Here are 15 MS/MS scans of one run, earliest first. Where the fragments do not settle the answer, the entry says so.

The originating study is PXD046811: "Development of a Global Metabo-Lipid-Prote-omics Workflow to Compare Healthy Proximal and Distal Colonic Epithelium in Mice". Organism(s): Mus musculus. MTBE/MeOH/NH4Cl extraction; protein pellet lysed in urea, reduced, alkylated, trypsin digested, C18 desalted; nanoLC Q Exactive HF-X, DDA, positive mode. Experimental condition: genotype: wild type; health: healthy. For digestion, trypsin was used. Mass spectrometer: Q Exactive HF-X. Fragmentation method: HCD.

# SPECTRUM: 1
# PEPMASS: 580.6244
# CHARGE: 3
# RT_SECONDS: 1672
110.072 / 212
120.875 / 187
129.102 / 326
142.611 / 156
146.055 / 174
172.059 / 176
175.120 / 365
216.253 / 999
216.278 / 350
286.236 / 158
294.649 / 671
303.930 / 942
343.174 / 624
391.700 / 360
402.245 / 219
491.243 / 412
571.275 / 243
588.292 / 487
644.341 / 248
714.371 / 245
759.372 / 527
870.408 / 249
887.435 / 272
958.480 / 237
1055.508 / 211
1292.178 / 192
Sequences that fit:
1. QHPQPPPAQN[+0.9840]QNQVR, 0.85
2. QHPQPPPAQNQN[+0.9840]QVR, 0.15
Same sequence; the site is what is uncertain.
Annotated peaks, assuming the first: 294.649 -> b5++ | 343.174 -> b6++ | 759.372 -> y6+ | 588.292 -> b5+ | 491.243 -> b4+ | 175.120 -> y1+ | 391.700 -> b7++ | 887.435 -> y7+ | 870.408 -> y7-NH3+ | 644.341 -> y5+ | 958.480 -> y8+ | 402.245 -> y3+ | 110.072 -> immonium H | 1055.508 -> y9+

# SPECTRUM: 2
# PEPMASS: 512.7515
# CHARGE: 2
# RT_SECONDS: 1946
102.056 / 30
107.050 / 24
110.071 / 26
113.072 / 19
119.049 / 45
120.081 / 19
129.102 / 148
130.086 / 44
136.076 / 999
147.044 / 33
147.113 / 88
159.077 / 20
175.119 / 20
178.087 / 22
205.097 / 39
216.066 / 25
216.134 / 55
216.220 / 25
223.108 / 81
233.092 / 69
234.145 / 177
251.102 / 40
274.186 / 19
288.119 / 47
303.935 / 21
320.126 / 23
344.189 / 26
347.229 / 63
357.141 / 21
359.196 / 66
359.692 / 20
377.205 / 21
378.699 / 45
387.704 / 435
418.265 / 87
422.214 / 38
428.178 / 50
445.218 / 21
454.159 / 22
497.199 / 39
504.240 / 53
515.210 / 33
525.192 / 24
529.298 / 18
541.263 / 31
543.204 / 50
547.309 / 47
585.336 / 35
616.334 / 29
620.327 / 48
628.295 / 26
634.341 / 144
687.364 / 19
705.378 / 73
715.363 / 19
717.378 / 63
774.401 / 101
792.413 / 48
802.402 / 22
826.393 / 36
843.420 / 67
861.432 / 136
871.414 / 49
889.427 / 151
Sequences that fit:
1. YSS[-18.0106]ASEAISK, 0.55
2. YS[-18.0106]SASEAISK, 0.35
Same sequence; the site is what is uncertain.
Annotated peaks, assuming the first: 136.076 -> immonium Y | 387.704 -> y8++ | 234.145 -> y2+ | 129.102 -> y1-H2O+ | 634.341 -> y6+ | 861.432 -> y9+ | 774.401 -> y8+ | 147.113 -> y1+ | 418.265 -> y4+ | 223.108 -> a2+ | 705.378 -> y7+ | 233.092 -> b2-H2O+ | 843.420 -> y9-H2O+ | 347.229 -> y3+ | 216.134 -> y2-H2O+ | 504.240 -> precursor-NH3++ | 547.309 -> y5+ | 288.119 -> internal-ASE | 378.699 -> y8-H2O++ | 130.086 -> y1-NH3+ | 251.102 -> b2+ | 422.214 -> y9-H2O++ | 102.056 -> immonium E | 616.334 -> y6-H2O+ | 344.189 -> y7-H2O++ | 320.126 -> b3+ | 357.141 -> internal-S[-18.0106]ASE | 159.077 -> internal-AS | 687.364 -> y7-H2O+ | 529.298 -> y5-H2O+

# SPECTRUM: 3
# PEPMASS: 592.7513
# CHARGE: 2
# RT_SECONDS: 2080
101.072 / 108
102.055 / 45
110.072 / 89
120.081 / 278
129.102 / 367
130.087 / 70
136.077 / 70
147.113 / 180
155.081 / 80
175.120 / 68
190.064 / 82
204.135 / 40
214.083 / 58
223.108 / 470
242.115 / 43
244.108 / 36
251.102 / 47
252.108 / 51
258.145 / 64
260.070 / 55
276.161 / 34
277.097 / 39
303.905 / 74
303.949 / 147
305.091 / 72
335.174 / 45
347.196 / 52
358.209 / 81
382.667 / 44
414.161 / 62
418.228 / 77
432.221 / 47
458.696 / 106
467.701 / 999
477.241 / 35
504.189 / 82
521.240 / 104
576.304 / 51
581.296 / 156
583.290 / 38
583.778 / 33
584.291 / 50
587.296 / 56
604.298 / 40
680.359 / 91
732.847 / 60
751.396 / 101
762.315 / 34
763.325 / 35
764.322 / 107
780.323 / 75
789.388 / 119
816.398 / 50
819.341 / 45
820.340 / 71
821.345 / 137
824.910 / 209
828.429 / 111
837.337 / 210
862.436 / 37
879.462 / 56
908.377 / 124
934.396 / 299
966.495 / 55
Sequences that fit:
1. SYPGSGDGEMGK, 0.99
Annotated peaks: 467.701 -> y10++ | 223.108 -> a2+ | 129.102 -> y1-H2O+ | 934.396 -> y10+ | 837.337 -> y9+ | 147.113 -> y1+ | 458.696 -> y10-H2O++ | 521.240 -> y5+ | 155.081 -> internal-PG | 780.323 -> y8+ | 136.077 -> immonium Y | 130.087 -> y1-NH3+ | 414.161 -> internal-PGSGD | 251.102 -> b2+ | 335.174 -> y3+ | 102.055 -> immonium E | 242.115 -> internal-PGS | 204.135 -> y2+ | 762.315 -> y8-H2O+

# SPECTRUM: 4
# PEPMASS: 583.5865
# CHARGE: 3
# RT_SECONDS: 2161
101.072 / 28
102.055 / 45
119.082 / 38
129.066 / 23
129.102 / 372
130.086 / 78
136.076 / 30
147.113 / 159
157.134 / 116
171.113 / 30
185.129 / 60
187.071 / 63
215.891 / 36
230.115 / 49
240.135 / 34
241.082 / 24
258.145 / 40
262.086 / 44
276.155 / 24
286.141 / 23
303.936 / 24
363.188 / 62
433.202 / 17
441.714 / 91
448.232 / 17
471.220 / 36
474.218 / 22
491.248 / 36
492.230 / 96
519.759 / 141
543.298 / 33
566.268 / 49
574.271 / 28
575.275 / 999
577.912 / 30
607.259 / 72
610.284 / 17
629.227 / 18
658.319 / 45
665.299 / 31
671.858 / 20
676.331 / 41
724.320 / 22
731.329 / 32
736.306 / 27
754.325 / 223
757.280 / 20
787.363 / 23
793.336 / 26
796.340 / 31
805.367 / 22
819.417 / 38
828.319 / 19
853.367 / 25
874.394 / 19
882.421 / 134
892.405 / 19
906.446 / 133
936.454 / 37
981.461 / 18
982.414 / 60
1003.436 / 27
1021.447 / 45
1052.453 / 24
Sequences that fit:
1. QEE[-18.0106]EMQAKEEEMQK, 0.15
2. QEEE[-18.0106]MQAKEEEMQK, 0.15
Same sequence; the site is what is uncertain.
Annotated peaks, assuming the first: 129.102 -> y1-H2O+ | 147.113 -> y1+ | 130.086 -> y1-NH3+ | 230.115 -> a2+ | 102.055 -> immonium E | 258.145 -> y2-NH3+ | 577.912 -> precursor-NH3+++ | 101.072 -> a1+ | 793.336 -> y6+ | 241.082 -> b2-NH3+ | 757.280 -> b6+ | 828.319 -> b7+ | 629.227 -> b5+

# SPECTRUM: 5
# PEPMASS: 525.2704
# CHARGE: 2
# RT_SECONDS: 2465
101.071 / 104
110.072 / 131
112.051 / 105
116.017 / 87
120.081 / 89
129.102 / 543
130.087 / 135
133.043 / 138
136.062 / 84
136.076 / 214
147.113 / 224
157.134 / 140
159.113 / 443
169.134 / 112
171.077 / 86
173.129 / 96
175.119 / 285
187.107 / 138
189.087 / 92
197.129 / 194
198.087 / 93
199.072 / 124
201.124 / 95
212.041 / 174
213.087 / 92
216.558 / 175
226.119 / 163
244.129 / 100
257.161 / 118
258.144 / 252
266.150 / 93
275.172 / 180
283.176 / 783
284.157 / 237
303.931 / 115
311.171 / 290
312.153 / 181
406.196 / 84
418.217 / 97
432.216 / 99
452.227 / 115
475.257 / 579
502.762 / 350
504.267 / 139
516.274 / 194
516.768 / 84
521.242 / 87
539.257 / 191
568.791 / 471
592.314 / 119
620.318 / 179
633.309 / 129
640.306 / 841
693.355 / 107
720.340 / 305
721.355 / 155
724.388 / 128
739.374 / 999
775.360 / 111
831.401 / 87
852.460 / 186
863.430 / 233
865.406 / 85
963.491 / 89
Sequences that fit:
1. SVDKVMDQK, 0.99
Annotated peaks: 129.102 -> y1-H2O+ | 159.113 -> a2+ | 258.144 -> y2-NH3+ | 863.430 -> y7+ | 147.113 -> y1+ | 275.172 -> y2+ | 620.318 -> y5+ | 187.107 -> b2+ | 130.087 -> y1-NH3+ | 257.161 -> y2-H2O+ | 775.360 -> b7+ | 101.071 -> immonium Q | 432.216 -> y7++ | 521.242 -> y4+

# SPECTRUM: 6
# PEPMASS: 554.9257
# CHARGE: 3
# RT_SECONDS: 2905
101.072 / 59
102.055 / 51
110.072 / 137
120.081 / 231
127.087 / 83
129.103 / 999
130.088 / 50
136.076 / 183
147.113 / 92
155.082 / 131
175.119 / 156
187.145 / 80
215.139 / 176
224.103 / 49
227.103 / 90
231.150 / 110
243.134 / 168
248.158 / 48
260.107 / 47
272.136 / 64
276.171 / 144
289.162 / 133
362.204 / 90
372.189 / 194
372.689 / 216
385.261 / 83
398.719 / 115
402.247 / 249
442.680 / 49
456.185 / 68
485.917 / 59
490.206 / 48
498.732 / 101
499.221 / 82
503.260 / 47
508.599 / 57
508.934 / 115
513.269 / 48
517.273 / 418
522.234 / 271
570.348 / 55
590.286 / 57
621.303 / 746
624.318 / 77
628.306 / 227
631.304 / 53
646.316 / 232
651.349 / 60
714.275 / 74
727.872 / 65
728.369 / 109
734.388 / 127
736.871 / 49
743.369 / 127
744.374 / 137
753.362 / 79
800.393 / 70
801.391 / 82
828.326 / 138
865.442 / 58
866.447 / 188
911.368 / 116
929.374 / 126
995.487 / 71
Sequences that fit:
1. FN[+0.9840]AHGDANTIVC[+57.0215]NTK, 0.75
2. FNAHGDAN[+0.9840]TIVC[+57.0215]NTK, 0.20
Same sequence; the site is what is uncertain.
Annotated peaks, assuming the first: 129.103 -> y1-H2O+ | 621.303 -> y5+ | 522.234 -> y4+ | 120.081 -> immonium F | 828.326 -> b8+ | 110.072 -> immonium H | 734.388 -> y6+ | 929.374 -> b9+ | 911.368 -> b9-H2O+ | 147.113 -> y1+ | 362.204 -> y3+ | 714.275 -> b7+ | 456.185 -> b9-H2O++ | 130.088 -> y1-NH3+ | 248.158 -> y2+

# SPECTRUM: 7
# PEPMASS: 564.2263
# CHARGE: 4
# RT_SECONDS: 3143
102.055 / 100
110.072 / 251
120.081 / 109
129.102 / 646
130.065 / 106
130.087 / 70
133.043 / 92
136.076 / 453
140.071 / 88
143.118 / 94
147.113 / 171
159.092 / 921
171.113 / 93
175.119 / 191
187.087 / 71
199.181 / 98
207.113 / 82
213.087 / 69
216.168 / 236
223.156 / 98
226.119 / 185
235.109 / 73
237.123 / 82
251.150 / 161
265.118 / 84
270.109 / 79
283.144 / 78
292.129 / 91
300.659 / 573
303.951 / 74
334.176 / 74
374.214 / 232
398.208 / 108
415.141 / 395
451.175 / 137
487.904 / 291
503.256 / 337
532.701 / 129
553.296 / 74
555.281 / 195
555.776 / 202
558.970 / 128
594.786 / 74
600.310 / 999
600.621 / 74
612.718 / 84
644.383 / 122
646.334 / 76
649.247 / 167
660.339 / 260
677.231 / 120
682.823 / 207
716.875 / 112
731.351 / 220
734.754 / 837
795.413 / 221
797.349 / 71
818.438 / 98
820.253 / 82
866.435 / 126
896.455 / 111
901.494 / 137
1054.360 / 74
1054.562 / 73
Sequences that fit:
1. C[+39.9949]RDPHHDYC[+57.0215]EDWPEAQR, 0.70
Annotated peaks: 600.310 -> y5+ | 159.092 -> immonium W | 734.754 -> b11++ | 300.659 -> y5++ | 136.076 -> immonium Y | 415.141 -> b3+ | 503.256 -> y4+ | 110.072 -> immonium H | 374.214 -> y3+ | 175.119 -> y1+ | 649.247 -> b5+ | 451.175 -> b7++ | 532.701 -> b8++ | 677.231 -> b10++ | 102.055 -> immonium E | 133.043 -> immonium C(cam) | 612.718 -> b9++ | 213.087 -> internal-DP

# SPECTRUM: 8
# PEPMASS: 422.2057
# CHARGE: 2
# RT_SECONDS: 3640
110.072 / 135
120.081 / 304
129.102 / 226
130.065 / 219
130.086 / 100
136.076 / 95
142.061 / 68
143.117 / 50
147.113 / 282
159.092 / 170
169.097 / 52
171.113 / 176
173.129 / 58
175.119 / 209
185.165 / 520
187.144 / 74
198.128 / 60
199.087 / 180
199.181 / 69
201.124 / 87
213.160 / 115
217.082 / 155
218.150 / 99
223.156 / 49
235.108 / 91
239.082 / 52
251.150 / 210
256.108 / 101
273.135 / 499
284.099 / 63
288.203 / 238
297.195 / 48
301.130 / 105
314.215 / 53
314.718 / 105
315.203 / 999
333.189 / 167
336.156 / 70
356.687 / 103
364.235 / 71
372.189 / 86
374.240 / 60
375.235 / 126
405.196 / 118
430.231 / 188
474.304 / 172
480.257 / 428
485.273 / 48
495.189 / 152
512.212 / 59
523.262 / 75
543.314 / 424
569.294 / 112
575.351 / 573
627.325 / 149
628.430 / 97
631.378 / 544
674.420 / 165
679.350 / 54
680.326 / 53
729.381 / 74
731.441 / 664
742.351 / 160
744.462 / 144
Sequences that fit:
1. TN[+0.9840]FFGTR, 0.85
Annotated peaks: 480.257 -> y4+ | 120.081 -> immonium F | 175.119 -> y1+ | 333.189 -> y3+ | 742.351 -> y6+ | 217.082 -> b2+ | 627.325 -> y5+ | 336.156 -> a3+

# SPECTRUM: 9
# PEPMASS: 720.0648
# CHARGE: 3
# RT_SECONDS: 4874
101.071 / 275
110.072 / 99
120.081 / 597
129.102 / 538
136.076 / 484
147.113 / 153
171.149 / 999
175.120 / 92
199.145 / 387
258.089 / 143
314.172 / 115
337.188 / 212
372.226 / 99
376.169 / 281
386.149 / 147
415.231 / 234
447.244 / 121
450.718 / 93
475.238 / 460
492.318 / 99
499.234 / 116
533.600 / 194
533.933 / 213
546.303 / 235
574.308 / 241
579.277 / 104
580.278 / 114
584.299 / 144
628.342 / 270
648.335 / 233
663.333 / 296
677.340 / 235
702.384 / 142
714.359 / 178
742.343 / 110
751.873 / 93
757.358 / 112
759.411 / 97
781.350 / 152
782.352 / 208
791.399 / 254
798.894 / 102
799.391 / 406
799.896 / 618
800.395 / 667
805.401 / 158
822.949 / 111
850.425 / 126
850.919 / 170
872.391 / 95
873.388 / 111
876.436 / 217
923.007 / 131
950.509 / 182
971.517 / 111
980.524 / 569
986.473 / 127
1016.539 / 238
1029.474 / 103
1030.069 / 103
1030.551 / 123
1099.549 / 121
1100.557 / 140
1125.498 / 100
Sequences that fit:
1. VVDSLQLTGTKPVATPVDW[+3.9949]K, 0.40
Annotated peaks: 171.149 -> a2+ | 980.524 -> y18++ | 129.102 -> y1-H2O+ | 199.145 -> b2+ | 101.071 -> immonium Q | 1016.539 -> y9+ | 648.335 -> y5+ | 337.188 -> y2+ | 147.113 -> y1+ | 702.384 -> y13++ | 923.007 -> y17++ | 314.172 -> b3+ | 971.517 -> y18-H2O++ | 822.949 -> y15++ | 1030.069 -> y19++

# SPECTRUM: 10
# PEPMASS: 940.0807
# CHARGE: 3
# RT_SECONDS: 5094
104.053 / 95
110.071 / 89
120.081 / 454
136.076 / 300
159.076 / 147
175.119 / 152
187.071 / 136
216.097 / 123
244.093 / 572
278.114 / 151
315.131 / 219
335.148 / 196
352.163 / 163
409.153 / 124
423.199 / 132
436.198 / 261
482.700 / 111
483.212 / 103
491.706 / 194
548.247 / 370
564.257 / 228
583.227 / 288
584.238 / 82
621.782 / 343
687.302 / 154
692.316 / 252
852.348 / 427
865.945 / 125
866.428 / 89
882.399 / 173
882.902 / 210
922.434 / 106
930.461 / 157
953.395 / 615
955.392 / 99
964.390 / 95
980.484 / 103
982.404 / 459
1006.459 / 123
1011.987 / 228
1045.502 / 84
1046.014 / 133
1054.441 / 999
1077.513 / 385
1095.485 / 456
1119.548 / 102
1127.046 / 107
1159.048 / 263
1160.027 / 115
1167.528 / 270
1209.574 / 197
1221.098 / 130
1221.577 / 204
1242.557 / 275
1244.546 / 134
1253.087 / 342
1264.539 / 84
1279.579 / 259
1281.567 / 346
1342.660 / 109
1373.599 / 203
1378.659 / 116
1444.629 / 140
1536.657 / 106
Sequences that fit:
1. DVHAC[+57.0215]PSSQIFMYNLTTC[+57.0215]QQTC[+57.0215]R at M+1, 0.99
Annotated peaks: 1054.441 -> y8+ | 953.395 -> y7+ | 982.404 -> b9+ | 1095.485 -> b10+ | 120.081 -> immonium F | 852.348 -> y6+ | 548.247 -> b10++ | 1281.567 -> y10+ | 621.782 -> b11++ | 136.076 -> immonium Y | 583.227 -> b5+ | 1242.557 -> b11+ | 1167.528 -> y9+ | 436.198 -> y3+ | 692.316 -> y5+ | 564.257 -> y4+ | 882.902 -> b15++ isotope | 1373.599 -> b12+ | 335.148 -> y2+ | 491.706 -> b9++ | 882.399 -> b15++ | 352.163 -> b3+ | 687.302 -> b12++ | 175.119 -> y1+ | 278.114 -> internal-YN | 1444.629 -> y11+ | 423.199 -> b4+ | 409.153 -> internal-MYN | 216.097 -> internal-SQ | 482.700 -> b9-H2O++ | 1536.657 -> b13+ | 104.053 -> immonium M | 964.390 -> b9-H2O+ | 110.071 -> immonium H | 1264.539 -> y10-NH3+

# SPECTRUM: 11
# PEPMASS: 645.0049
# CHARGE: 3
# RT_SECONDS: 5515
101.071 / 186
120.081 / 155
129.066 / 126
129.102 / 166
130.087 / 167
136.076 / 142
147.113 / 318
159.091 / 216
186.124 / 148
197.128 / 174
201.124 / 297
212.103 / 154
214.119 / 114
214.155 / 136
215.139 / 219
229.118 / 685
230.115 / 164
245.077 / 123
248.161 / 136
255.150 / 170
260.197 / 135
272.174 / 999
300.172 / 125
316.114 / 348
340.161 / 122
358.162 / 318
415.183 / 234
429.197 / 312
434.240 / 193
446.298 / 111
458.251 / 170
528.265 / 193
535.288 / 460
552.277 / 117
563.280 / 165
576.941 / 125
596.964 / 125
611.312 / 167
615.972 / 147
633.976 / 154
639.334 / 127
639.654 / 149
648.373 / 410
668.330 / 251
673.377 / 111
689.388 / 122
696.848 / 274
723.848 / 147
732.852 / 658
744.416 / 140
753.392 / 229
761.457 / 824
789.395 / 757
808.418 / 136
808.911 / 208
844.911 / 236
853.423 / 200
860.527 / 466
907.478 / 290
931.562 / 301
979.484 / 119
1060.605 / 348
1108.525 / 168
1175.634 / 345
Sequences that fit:
1. WLQIN[+0.9840]GEAIYASKPWR, 0.95
Annotated peaks: 272.174 -> a2+ | 907.478 -> y7+ | 696.848 -> y12++ | 415.183 -> internal-IN[+0.9840]GE | 753.392 -> y13++ | 159.091 -> immonium W | 808.911 -> y14-NH3++ | 101.071 -> immonium Q | 458.251 -> y3+ | 136.076 -> immonium Y | 744.416 -> y6+ | 808.418 -> y14-H2O++ | 639.334 -> y11++ | 300.172 -> b2+ | 673.377 -> y5+

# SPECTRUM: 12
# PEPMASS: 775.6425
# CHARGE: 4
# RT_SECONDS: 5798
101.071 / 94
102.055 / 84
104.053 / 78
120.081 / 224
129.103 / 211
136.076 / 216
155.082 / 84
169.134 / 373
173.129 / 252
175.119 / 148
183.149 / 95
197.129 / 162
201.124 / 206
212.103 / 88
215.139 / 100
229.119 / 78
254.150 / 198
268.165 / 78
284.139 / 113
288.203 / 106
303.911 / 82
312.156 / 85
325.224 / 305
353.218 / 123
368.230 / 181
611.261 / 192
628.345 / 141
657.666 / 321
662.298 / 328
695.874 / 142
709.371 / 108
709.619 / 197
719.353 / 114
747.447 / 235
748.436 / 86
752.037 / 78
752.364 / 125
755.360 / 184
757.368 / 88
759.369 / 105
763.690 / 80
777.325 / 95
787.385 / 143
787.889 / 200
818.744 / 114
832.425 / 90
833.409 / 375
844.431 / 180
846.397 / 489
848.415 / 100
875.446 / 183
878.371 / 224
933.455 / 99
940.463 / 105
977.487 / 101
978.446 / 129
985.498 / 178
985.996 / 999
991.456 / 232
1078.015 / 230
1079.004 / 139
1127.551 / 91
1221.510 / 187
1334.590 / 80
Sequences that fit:
1. KDFNLLEQTETLGVGYGC[+57.0215]PEDSLISRR at M+2, 0.55
Annotated peaks: 833.409 -> y15++ | 120.081 -> immonium F | 136.076 -> immonium Y | 755.360 -> y13++ | 175.119 -> y1+ | 940.463 -> y17++ | 933.455 -> b17++ | 101.071 -> immonium Q | 102.055 -> immonium E

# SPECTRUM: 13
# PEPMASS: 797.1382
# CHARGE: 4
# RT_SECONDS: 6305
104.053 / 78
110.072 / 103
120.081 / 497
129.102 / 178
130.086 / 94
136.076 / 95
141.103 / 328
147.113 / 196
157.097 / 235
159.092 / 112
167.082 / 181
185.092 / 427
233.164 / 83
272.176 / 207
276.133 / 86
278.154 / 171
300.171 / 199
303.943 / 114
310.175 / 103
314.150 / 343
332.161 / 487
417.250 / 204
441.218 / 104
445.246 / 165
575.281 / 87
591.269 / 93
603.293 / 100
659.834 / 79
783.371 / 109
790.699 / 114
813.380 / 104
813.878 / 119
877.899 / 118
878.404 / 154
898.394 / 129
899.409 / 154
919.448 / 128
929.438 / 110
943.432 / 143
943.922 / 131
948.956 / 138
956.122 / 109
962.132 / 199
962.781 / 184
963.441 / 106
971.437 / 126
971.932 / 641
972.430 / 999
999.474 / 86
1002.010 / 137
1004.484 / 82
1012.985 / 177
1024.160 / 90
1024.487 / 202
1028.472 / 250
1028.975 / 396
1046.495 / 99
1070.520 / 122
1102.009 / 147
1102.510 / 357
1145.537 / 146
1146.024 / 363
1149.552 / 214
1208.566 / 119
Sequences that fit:
1. IWETC[+57.0215]KDLLQVSRPEFPWDNIDMYK at M+2, 0.99
Annotated peaks: 120.081 -> immonium F | 1028.472 -> b8-H2O+ | 272.176 -> a2+ | 1024.487 -> y24+++ isotope | 962.132 -> y23+++ | 300.171 -> b2+ | 147.113 -> y1+ | 129.102 -> y1-H2O+ | 1012.985 -> y16++ | 899.409 -> y14++ | 948.956 -> y15++ | 1002.010 -> b16++ | 898.394 -> y7+ | 159.092 -> immonium W | 783.371 -> y6+ | 441.218 -> y3+ | 310.175 -> y2+ | 1046.495 -> b8+ | 136.076 -> immonium Y | 130.086 -> y1-NH3+ | 591.269 -> y9++ | 1024.160 -> y24+++ | 1004.484 -> y16-NH3++ | 104.053 -> immonium M

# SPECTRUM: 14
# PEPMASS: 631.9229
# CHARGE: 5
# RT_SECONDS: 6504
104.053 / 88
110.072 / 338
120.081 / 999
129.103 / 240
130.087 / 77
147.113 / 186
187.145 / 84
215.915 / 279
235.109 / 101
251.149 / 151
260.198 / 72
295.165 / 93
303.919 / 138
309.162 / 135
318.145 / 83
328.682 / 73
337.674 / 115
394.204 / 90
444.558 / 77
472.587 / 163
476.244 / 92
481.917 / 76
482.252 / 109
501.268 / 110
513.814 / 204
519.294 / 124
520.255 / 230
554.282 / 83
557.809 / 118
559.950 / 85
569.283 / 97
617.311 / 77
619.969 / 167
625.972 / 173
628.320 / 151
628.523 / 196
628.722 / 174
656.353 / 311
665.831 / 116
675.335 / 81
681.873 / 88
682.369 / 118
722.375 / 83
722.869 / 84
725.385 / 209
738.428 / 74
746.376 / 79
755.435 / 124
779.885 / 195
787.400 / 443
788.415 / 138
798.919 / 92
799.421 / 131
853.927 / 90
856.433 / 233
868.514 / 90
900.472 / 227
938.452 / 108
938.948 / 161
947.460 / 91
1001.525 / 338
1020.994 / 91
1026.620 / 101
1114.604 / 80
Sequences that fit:
1. HLQTHGIDKNGELDFSTFLTIMHMQIK at M+1, 0.99
Annotated peaks: 120.081 -> immonium F | 787.400 -> y6+ | 110.072 -> immonium H | 1001.525 -> y8+ | 656.353 -> y5+ | 129.103 -> y1-H2O+ | 856.433 -> y14++ | 520.255 -> b14+++ | 900.472 -> y7+ | 725.385 -> y12++ | 628.523 -> precursor-NH3^5 isotope | 779.885 -> b14++ | 147.113 -> y1+ | 628.722 -> precursor-NH3^5 2nd isotope | 938.948 -> b17-NH3++ | 628.320 -> precursor-NH3^5 | 251.149 -> b2+ | 309.162 -> b5++ | 799.421 -> y13++ isotope | 519.294 -> y4+ | 557.809 -> y9++ | 682.369 -> y11++ isotope | 665.831 -> b12++ | 337.674 -> b6++ | 501.268 -> y8++ | 482.252 -> b13+++ isotope | 938.452 -> b17-H2O++ | 235.109 -> internal-FS | 569.283 -> b15+++ | 798.919 -> y13++ | 947.460 -> b17++ | 1020.994 -> b18++ | 394.204 -> y6++ | 681.873 -> y11++ | 104.053 -> immonium M | 722.375 -> b13++ | 1114.604 -> y9+ | 617.311 -> b5+ | 130.087 -> y1-NH3+ | 481.917 -> b13+++ | 328.682 -> y5++ | 260.198 -> y2+

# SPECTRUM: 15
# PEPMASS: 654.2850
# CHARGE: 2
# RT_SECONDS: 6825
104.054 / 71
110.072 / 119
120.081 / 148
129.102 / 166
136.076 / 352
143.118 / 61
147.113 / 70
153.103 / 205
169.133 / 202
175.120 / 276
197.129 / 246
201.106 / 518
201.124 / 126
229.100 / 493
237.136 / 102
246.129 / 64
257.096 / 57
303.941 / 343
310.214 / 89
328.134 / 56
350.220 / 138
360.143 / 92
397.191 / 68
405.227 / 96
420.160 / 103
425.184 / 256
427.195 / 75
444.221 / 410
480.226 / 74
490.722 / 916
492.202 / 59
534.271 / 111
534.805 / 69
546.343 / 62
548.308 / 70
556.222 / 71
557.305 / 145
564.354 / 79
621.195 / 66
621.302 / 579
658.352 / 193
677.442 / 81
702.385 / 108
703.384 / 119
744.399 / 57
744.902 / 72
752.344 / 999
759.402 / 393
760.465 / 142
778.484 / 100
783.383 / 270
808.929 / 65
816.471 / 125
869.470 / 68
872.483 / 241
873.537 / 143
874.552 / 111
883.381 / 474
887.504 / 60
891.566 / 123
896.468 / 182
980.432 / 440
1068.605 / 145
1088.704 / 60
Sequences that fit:
1. C[+39.9949]LAPMMSEVMR, 0.75
Annotated peaks: 752.344 -> y6+ | 490.722 -> y8++ | 621.302 -> y5+ | 229.100 -> a2+ | 883.381 -> y7+ | 980.432 -> y8+ | 175.120 -> y1+ | 425.184 -> b4+ | 534.271 -> y4+ | 405.227 -> y3+ | 360.143 -> internal-PMM | 556.222 -> b5+ | 104.054 -> immonium M | 397.191 -> a4+ | 257.096 -> b2+ | 328.134 -> b3+